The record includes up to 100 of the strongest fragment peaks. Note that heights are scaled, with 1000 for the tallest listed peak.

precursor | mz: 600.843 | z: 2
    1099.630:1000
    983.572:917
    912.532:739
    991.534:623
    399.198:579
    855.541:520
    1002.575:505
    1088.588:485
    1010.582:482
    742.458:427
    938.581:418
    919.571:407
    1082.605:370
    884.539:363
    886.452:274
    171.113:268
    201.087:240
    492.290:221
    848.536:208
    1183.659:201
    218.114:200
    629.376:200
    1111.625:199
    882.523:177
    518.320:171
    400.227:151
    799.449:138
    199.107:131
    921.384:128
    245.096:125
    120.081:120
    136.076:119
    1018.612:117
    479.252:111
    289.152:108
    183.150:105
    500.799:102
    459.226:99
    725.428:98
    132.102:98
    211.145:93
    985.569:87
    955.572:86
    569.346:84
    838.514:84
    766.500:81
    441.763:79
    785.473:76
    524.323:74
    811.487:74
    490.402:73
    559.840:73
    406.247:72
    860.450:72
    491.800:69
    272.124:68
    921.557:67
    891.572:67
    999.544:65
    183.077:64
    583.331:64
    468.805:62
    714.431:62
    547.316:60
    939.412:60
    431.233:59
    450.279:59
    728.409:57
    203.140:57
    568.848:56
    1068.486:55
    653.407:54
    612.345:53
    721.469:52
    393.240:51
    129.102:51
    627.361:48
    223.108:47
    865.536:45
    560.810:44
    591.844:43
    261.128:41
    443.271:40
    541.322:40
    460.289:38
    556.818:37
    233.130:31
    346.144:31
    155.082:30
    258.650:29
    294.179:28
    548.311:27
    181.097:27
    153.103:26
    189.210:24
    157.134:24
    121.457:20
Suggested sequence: TPM(+15.99)LLRALAQA
Est. probability: 0.99
Modified residues: oxidation on M3
Chemical formula: C52H93N15O15S
Theoretical neutral mass: 1199.6696 Da
Intensity explained: 58%
Bonds covered: 10 of 10
Protein: NADH dehydrogenase [ubiquinone] iron-sulfur protein 8, mitochondrial (NDUFS8, O00217)
Location: 6-16
Species: Homo sapiens
Neutral mass: 1199.671 Da
Peak assignments:
ion	m/z
y2 +QA	218.11
y3 +A	289.15
y6 +RAL	629.38
y7 +L	742.46
y8 +L	855.54
y9 +M(+15.99)	1002.58
y10 +P	1099.63
b2 +TP	199.11
b3 +M(+15.99)	346.14
b4 +L	459.23
b6 +LR	728.41
b7 +A	799.45
b7++	400.23
b8 +L	912.53
b9 +A	983.57
b9++	492.29
b10 +Q	1111.63
y2-NH3	201.09
y3-NH3	272.12
y6-NH3	612.35
y7-NH3	725.43
y8-NH3	838.51
y9-CH4SO	938.58
y10-NH3	1082.61
b2-H2O	181.10
b8-CH4SO	848.54
b9-CH4SO	919.57
b10-H2O++	547.32
a2	171.11
a4	431.23
a8	884.54
a9	955.57
parent-H2O++	591.84
internal M(+15.99)L-CO	233.13
internal PM(+15.99)	245.10
internal M(+15.99)L	261.13
internal PM(+15.99)LLR	627.36

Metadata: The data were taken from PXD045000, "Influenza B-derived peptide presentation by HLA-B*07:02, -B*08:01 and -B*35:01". Species of origin: Homo sapiens. Experimental condition: strain: C1R.B*07:02; material: B-lymphoblastoid cells; genotype: transfected with HLA-B*07:02; treatment: uninfected; extract: HLA class I peptides immunopurified with W6/32 antibody; fraction: pool 4. The peptides were analyzed without enzymatic digestion. The instrument was Q Exactive.